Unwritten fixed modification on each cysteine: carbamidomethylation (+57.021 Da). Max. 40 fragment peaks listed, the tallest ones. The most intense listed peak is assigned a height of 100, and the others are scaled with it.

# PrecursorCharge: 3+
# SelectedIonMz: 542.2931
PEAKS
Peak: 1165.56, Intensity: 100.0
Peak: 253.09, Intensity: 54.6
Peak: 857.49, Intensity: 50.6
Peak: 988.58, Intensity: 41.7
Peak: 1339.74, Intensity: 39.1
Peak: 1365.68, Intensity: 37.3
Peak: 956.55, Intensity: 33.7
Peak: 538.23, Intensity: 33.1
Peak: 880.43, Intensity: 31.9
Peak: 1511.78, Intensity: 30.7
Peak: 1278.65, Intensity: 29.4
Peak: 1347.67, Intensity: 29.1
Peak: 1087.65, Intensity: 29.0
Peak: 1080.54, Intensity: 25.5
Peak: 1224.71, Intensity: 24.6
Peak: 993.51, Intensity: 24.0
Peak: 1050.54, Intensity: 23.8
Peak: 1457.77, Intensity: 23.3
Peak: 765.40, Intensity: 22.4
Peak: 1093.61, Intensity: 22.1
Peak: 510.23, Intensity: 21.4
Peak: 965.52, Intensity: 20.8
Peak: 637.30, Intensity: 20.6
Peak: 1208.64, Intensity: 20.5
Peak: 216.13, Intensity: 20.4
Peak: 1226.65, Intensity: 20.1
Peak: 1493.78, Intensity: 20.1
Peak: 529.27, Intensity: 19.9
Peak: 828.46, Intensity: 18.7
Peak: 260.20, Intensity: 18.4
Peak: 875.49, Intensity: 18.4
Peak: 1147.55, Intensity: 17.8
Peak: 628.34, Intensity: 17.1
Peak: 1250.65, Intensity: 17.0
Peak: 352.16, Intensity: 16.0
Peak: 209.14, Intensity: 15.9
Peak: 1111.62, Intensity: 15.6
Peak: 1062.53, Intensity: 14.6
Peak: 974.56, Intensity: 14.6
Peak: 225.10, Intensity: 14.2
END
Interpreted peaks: 260.20 is y2, 988.58 is y9, 1087.65 is y10, 1224.71 is y11, 1339.74 is y12, 538.23 is b5, 637.30 is b6, 993.51 is b9, 1050.54 is b10, 1165.56 is b11, 1278.65 is b12, 1365.68 is b13, 1493.78 is b14, 1147.55 is b11-H2O, 1347.67 is b13-H2O, 510.23 is a5, 965.52 is a9, 1250.65 is a12, 216.13 is int SK, 225.10 is int DH-CO, 253.09 is int DH, 352.16 is int DHV
Candidate: DGIDHVSIRGDLSKL - 0.99
Modified residues: none
Theoretical neutral mass: 1623.8580 Da
Bonds covered: 10 of 14
Protein match: Galectin (lec-5, G5EFI4)
Protein positions: 158-172
Protein's organism: Caenorhabditis elegans
Neutral mass: 1623.857 Da
Order not shown by the fragments: D1-I3, S7-R9

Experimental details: Material from Caenorhabditis elegans was analysed. Recorded for this sample: strain: syp-4::ha(ie29); gfp::cosa-1(meIs8); genotype: HA-tagged SYP-4, GFP-tagged COSA-1; material: meiotic nuclei from germline; time: young adult (48 hours after L1); medium: peptone-enriched nematode growth medium with E. coli OP50; treatment: bait: anti-HA antibody (SYP-4::HA); extract: anti-HA immunoprecipitation, in-gel digestion. The peptides result from digestion with chymotrypsin.